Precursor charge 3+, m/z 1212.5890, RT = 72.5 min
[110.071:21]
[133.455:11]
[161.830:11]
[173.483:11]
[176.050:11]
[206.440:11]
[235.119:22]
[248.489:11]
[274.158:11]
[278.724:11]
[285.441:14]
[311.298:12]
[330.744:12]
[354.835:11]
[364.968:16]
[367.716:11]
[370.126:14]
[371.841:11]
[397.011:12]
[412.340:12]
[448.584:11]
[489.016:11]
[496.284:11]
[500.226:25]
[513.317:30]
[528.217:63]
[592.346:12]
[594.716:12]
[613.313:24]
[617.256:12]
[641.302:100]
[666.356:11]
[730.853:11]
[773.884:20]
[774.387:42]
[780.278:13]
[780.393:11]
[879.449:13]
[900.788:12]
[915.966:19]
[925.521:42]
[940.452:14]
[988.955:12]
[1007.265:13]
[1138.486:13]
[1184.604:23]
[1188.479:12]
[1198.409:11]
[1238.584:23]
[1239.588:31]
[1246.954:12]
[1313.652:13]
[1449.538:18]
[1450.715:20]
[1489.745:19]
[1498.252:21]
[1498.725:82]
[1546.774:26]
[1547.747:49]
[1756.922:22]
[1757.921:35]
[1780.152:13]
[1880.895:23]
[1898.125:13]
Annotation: 513.317 (y(4)); 925.521 (y(8)); 1546.774 (y(13)); 773.884 (y(13)^2+); 1756.922 (y(15)); 528.217 (b(5)); 641.302 (b(6)); 496.284 (y(4)-NH3); 500.226 (a(5)); 613.313 (a(6)); 110.071 (imm. H); 774.387 (y(13)^2+ iso1); 1757.921 (y(15) iso1)
Ranked matches:
1. FGGEHIPNSPFHVLAC(cam)DPLPHEEEPSEVPQLR via the M+1 peak: 60%

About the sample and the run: Source organism: Homo sapiens. Proteolytic enzyme: trypsin. MS2 fragmentation method: HCD.